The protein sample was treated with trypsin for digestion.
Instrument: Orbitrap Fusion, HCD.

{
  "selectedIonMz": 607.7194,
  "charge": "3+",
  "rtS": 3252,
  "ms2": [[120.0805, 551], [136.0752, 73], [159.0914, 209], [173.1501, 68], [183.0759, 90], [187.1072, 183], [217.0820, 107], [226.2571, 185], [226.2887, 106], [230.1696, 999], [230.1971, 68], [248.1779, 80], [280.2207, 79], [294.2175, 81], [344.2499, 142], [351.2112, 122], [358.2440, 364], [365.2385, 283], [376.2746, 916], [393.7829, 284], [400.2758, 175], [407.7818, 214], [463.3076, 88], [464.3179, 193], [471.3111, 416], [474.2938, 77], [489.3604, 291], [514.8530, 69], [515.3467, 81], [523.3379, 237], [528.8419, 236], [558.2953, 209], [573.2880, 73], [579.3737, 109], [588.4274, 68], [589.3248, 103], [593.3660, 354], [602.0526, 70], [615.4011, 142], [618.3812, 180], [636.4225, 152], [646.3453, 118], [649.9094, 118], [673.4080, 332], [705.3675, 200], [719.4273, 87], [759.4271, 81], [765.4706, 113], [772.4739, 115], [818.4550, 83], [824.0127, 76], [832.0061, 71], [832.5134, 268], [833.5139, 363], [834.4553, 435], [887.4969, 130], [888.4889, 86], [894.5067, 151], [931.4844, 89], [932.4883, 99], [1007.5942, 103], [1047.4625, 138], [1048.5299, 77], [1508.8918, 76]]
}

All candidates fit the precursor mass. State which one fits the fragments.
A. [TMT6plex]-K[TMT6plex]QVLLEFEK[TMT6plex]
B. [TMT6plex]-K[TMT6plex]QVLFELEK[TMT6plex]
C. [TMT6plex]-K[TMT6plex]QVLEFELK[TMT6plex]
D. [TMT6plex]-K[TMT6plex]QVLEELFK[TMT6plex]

D fits best.

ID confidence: 99%
Labelled peaks:
- imm(F), 120.0805
- whole tag, 230.1696
- b1++, 294.2175
- b2++, 358.2440
- y1, 376.2746
- b3++, 407.7818
- b4++, 464.3179
- y2, 523.3379
- b5++, 528.8419
- b6++, 593.3660
- precursor-NH3+++, 602.0526
- y3, 636.4225
- b7++, 649.9094
- y4, 765.4706
- y5, 894.5067
- y6, 1007.5942